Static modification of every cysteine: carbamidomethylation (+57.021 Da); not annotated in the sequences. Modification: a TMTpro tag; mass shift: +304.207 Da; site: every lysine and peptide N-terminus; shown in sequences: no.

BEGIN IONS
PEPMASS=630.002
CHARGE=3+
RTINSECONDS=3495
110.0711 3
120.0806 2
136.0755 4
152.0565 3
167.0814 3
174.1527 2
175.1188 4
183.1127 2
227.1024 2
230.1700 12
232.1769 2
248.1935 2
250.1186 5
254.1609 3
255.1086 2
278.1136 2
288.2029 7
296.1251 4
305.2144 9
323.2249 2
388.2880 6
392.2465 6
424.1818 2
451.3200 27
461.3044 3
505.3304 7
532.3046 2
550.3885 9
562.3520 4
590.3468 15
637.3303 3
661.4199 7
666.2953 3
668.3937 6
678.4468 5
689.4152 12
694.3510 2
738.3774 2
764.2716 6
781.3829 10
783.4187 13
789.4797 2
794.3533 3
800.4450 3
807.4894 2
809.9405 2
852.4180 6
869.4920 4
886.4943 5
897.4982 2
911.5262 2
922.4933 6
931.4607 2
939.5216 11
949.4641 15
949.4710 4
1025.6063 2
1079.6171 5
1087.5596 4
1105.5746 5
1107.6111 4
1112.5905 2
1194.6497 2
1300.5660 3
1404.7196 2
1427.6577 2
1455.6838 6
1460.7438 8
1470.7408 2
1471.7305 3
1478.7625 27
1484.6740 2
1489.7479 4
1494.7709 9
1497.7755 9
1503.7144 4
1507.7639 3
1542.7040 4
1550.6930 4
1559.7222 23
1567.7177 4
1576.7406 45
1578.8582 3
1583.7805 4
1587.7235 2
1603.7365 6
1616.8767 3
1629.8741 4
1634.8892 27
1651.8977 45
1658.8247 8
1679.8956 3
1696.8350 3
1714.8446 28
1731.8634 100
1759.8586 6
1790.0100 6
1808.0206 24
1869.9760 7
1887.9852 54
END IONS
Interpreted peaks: y1 +K at 451.3200, y2 +Y(+79.97) at 694.3510, y3 +S at 781.3829, y4 +A at 852.4180, y5 +P at 949.4710, y6 +R at 1105.5746, b1 +S at 392.2465, b2 +L at 505.3304, b3 +Y at 668.3937, b4 +D at 783.4187, b5 +R at 939.5216, b7 +PA at 1107.6111, b8 +S at 1194.6497, y5-H2O at 931.4607, y6-H2O at 1087.5596, b5-NH3 at 922.4933, a5 at 911.5262, a7 at 1079.6171, prec at 1887.9852, imm Y at 136.0755, whole tag at 305.2144
Suggested sequence: SLYDRPASY(+79.97)K (0.99)
Molecular formula: C70[13C]14H133N16[15N]4O26P
Calculated monoisotopic mass: 1886.9789 Da
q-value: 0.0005
Organism: Mus musculus
Measured neutral mass: 1886.984 Da
Stretches of unproven order: none

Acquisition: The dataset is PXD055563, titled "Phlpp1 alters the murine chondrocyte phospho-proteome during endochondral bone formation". Origin (species): Mus musculus. The sample: material: chondrocytes; extract: phosphopeptide enriched (Fe-NTA); fraction: 02. Digestion: trypsin. MS used: Orbitrap Fusion Lumos.